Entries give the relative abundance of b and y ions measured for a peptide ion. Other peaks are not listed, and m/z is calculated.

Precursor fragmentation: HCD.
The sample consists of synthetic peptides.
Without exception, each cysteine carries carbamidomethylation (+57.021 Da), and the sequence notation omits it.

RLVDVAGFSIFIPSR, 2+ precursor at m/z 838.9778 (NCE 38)
[175.119, 669] [y1]
[359.204, 480] [y3]
[369.261, 60] [b3]
[472.288, 50] [y4]
[473.261, 40] [b9^2]
[484.288, 999] [b4]
[619.356, 50] [y5]
[654.393, 40] [b6]
[711.415, 60] [b7]
[945.515, 240] [b9]
[1023.562, 140] [y9]
[1058.599, 190] [b10]
[1094.599, 250] [y10]
[1193.668, 609] [y11]
[1205.668, 250] [b11]
[1308.695, 160] [y12]
[1318.752, 70] [b12]
[1520.847, 70] [y14]

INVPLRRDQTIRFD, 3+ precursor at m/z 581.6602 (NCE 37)
[134.045, 125] [y1]
[228.134, 999] [b2]
[281.113, 62] [y2]
[327.203, 75] [b3]
[425.275, 75] [b7^2]
[437.214, 50] [y3]
[482.788, 512] [b8^2]
[525.770, 62] [y8^2]
[546.817, 50] [b9^2]
[550.298, 50] [y4]
[597.341, 100] [b10^2]
[653.883, 62] [b11^2]
[708.889, 187] [y11^2]
[758.423, 100] [y12^2]
[779.405, 312] [y6]
[815.445, 112] [y13^2]
[894.432, 62] [y7]

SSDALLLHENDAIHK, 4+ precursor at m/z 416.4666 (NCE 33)
[142.589, 20] [y2^2]
[147.113, 300] [y1]
[175.071, 539] [b2]
[195.111, 20] [y5^3]
[199.132, 20] [y3^2]
[234.650, 50] [y4^2]
[284.172, 689] [y2]
[290.098, 200] [b3]
[321.826, 20] [y8^3]
[361.135, 120] [b4]
[397.256, 130] [y3]
[468.293, 160] [y4]
[474.219, 90] [b5]
[482.236, 999] [y8^2]
[483.748, 20] [b9^2]
[538.778, 420] [y9^2]
[583.320, 40] [y5]
[587.304, 40] [b6]
[595.320, 290] [y10^2]
[651.862, 180] [y11^2]
[687.380, 80] [y12^2]
[697.363, 180] [y6]
[744.894, 20] [y13^2]
[826.405, 370] [y7]
[963.464, 250] [y8]
[1076.548, 60] [y9]

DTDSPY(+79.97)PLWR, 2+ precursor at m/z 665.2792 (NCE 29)
[175.119, 130] [y1]
[217.082, 140] [b2]
[332.109, 100] [b3]
[361.198, 30] [y2]
[419.141, 70] [b4]
[456.212, 999] [y6^2]
[499.728, 260] [y7^2]
[571.335, 220] [y4]
[814.365, 60] [y5]
[911.418, 599] [y6]
[998.450, 160] [y7]
[1113.476, 110] [y8]

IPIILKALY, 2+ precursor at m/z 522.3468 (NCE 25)
[182.081, 50] [y1]
[211.144, 130] [b2]
[295.165, 20] [y2]
[324.228, 60] [b3]
[375.268, 20] [b7^2]
[417.278, 20] [y7^2]
[431.810, 40] [b8^2]
[437.312, 30] [b4]
[465.805, 999] [y8^2]
[494.297, 30] [y4]
[550.396, 10] [b5]
[607.381, 90] [y5]
[720.465, 130] [y6]
[749.528, 40] [b7]
[833.549, 130] [y7]
[862.612, 30] [b8]
[930.602, 70] [y8]

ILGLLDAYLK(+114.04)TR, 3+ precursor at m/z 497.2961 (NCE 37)
[175.119, 150] [y1]
[227.175, 200] [b2]
[276.167, 310] [y2]
[284.197, 350] [b3]
[316.198, 40] [y4^2]
[397.281, 70] [b4]
[397.730, 30] [y5^2]
[518.305, 879] [y3]
[625.392, 30] [b6]
[631.389, 999] [y4]
[696.429, 20] [b7]
[794.452, 629] [y5]
[865.489, 569] [y6]
[980.516, 779] [y7]
[1093.600, 230] [y8]
[1263.706, 20] [y10]